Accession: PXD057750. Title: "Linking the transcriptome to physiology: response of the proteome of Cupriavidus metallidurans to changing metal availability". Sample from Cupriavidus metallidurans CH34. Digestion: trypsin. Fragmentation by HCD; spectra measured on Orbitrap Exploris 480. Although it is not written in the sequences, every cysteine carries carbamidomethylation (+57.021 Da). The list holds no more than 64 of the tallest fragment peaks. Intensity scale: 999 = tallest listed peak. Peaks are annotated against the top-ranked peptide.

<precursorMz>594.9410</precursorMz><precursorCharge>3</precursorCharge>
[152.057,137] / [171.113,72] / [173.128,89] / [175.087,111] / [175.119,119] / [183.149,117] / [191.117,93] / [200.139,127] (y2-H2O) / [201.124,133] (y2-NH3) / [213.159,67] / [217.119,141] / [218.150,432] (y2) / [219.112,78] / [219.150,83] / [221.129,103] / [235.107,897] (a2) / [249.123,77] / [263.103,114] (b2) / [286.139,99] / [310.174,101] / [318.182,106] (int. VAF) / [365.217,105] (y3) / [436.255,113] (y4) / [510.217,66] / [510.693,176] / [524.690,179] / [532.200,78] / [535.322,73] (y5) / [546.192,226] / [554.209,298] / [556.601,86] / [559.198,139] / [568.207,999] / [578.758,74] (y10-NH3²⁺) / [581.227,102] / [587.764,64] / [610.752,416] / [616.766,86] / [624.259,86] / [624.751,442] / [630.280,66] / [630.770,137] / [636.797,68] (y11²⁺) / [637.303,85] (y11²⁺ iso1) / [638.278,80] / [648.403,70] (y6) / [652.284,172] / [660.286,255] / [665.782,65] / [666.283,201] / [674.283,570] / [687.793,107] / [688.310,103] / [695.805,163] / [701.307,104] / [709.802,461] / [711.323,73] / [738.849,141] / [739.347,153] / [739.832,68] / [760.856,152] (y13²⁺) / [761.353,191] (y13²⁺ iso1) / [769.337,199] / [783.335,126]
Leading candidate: DFTFVCPTEIVAFAK + a calcium ion in place of two protons (+37.947 Da) (site open)
Certainty: very likely
Protein: Alkyl hydroperoxide reductase C (ahpC, Q1LLZ7)
Residues: 52-66